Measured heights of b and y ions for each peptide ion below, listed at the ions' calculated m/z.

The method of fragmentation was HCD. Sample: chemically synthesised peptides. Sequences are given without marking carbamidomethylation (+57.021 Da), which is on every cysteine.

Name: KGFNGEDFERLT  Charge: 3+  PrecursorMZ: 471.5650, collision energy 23
120.066 | 24 <y1>
186.124 | 4 <b2>
224.121 | 2 <b4(2+)>
233.150 | 4 <y2>
252.632 | 2 <b5(2+)>
259.650 | 2 <y4(2+)>
317.153 | 8 <b6(2+)>
333.184 | 41 <y5(2+)>
333.192 | 41 <b3>
374.667 | 7 <b7(2+)>
389.251 | 33 <y3>
390.698 | 14 <y6(2+)>
447.235 | 13 <b4>
504.257 | 36 <b5>
518.293 | 100 <y4>
590.773 | 20 <b10(2+)>
633.299 | 36 <b6>
647.315 | 27 <b11(2+)>
665.362 | 47 <y5>
748.326 | 67 <b7>
780.389 | 61 <y6>
895.394 | 6 <b8>
909.431 | 1 <y7>

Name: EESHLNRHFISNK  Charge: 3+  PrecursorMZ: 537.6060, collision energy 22
147.113 | 18 <y1>
259.092 | 21 <b2>
261.156 | 5 <y2>
304.674 | 3 <y5(2+)>
348.188 | 7 <y3>
373.203 | 4 <y6(2+)>
433.709 | 10 <b7(2+)>
451.254 | 5 <y7(2+)>
461.272 | 14 <y4>
483.183 | 6 <b4>
502.239 | 19 <b8(2+)>
508.275 | 31 <y8(2+)>
564.817 | 38 <y9(2+)>
575.773 | 20 <b9(2+)>
596.267 | 8 <b5>
608.340 | 15 <y5>
632.315 | 12 <b10(2+)>
633.347 | 26 <y10(2+)>
675.831 | 5 <b11(2+)>
676.863 | 100 <y11(2+)>
732.853 | 45 <b12(2+)>
741.384 | 6 <y12(2+)>
745.399 | 5 <y6>

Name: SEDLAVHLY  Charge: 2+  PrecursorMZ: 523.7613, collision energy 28
182.081 | 6 <y1>
217.082 | 77 <b2>
295.165 | 5 <y2>
332.109 | 64 <b3>
358.211 | 1 <y6(2+)>
376.682 | 3 <b7(2+)>
432.224 | 43 <y3>
433.224 | 8 <b8(2+)>
445.193 | 6 <b4>
480.245 | 1 <y8(2+)>
516.230 | 6 <b5>
531.293 | 24 <y4>
602.330 | 51 <y5>
615.298 | 2 <b6>
715.414 | 27 <y6>
752.357 | 5 <b7>
830.441 | 100 <y7>
865.441 | 3 <b8>
959.483 | 3 <y8>

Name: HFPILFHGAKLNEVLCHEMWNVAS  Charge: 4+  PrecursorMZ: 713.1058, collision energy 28
106.050 | 4 <y1>
177.087 | 28 <y2>
276.155 | 2 <y3>
285.135 | 100 <b2>
446.745 | 3 <b7(2+)>
495.271 | 1 <b4>
502.273 | 1 <b13(3+)>
510.774 | 1 <b9(2+)>
535.296 | 4 <b14(3+)>
572.991 | 1 <b15(3+)>
574.822 | 3 <b10(2+)>
608.355 | 5 <b5>
626.335 | 2 <b16(3+)>
631.364 | 2 <b11(2+)>
653.313 | 1 <y17(3+)>
672.021 | 2 <b17(3+)>
688.385 | 2 <b12(2+)>
715.035 | 16 <b18(3+)>
752.907 | 2 <b13(2+)>
755.424 | 4 <b6>
758.715 | 24 <b19(3+)>
802.441 | 4 <b14(2+)>
820.742 | 17 <b20(3+)>
858.756 | 62 <b21(3+)>
891.779 | 10 <b22(3+)>
938.998 | 3 <b16(2+)>
949.504 | 2 <b8>
1007.528 | 2 <b17(2+)>
1072.049 | 2 <b18(2+)>
1137.569 | 5 <b19(2+)>
1230.609 | 3 <b20(2+)>
1287.630 | 1 <b21(2+)>

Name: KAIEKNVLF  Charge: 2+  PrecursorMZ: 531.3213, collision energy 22
166.086 | 11 <y1>
200.139 | 6 <b2>
279.170 | 14 <y2>
313.223 | 7 <b3>
378.239 | 4 <y3>
392.240 | 7 <b7(2+)>
431.755 | 2 <y7(2+)>
442.266 | 10 <b4>
448.782 | 100 <b8(2+)>
570.361 | 4 <b5>
620.377 | 3 <y5>
684.404 | 2 <b6>
749.419 | 6 <y6>
783.472 | 20 <b7>
862.503 | 15 <y7>
896.556 | 12 <b8>
933.540 | 31 <y8>